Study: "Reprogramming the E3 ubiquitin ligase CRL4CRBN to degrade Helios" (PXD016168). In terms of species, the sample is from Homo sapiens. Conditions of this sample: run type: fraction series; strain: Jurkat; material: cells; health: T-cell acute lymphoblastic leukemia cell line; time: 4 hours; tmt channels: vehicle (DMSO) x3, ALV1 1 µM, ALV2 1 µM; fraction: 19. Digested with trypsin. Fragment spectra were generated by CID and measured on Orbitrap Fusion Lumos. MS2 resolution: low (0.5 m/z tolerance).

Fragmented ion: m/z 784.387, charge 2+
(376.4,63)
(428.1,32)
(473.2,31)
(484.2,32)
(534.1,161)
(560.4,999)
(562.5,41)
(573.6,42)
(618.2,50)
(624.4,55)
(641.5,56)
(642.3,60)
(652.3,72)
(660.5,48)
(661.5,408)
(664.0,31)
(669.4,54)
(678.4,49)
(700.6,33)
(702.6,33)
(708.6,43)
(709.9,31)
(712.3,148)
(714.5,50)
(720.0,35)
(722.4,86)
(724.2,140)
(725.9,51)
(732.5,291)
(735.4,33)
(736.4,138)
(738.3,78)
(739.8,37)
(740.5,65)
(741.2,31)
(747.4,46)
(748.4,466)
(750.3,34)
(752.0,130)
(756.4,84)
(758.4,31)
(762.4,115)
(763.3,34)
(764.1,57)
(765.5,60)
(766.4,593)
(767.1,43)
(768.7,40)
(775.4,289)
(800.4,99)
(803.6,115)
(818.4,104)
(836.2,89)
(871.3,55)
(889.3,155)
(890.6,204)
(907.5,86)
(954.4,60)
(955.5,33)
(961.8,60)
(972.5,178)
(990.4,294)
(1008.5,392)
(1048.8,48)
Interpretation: ETDSSSASAATPSK[TMT6plex] (very high)
Share of listed intensity explained: 48% | Bonds covered: 7 of 13 | Taxon: Homo sapiens | Measured neutral mass: 1566.759 Da | Order not fixed by the main ion series: E1-T2, D3-A7, P12-S13
Explained peaks: y1 376.4; y3 560.4; y4 661.5; y12++ 669.4; b7 678.4; y5-H2O 714.5; y5 732.5; b8-H2O 747.4; b8 765.5; prec-H2O++ 775.4; y6 803.6; b9-H2O 818.4; b10-H2O 889.3; y7 890.6; b10 907.5; b11-H2O 990.4; b11 1008.5